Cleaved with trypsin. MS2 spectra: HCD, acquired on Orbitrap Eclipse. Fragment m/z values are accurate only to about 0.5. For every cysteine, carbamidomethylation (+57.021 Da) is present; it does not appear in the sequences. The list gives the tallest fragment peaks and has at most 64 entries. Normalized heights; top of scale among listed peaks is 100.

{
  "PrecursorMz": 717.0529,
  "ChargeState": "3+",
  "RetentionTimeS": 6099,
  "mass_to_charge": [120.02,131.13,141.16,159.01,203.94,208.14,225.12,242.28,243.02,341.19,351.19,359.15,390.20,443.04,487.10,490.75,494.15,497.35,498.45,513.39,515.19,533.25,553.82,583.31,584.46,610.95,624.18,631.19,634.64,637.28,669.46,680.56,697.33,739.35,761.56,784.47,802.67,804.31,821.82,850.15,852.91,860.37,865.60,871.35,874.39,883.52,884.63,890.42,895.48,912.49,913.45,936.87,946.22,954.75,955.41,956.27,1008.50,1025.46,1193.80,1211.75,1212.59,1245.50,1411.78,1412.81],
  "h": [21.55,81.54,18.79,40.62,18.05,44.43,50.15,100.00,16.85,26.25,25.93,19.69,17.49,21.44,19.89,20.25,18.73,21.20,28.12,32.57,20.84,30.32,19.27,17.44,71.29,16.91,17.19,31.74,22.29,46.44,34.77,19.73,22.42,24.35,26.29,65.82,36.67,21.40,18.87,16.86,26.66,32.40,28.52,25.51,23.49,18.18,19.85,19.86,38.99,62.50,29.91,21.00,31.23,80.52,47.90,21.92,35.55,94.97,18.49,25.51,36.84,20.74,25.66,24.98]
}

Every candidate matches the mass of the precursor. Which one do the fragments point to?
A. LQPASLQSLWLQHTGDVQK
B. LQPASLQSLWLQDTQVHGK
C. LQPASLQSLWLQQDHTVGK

It is B, LQPASLQSLWLQDTQVHGK.

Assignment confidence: 0.99
Peak labels:
imm W: 159.01
b2: 242.28
y3: 341.19
b5: 497.35
y9++: 513.39
b10-H2O++: 553.82
y6: 669.46
y13-H2O++: 761.56
y7: 784.47
y8-NH3: 895.48
y8: 912.49
y8 isotope: 913.45
y17++: 954.75
y9: 1025.46
y10: 1211.75
y12: 1411.78
y12 isotope: 1412.81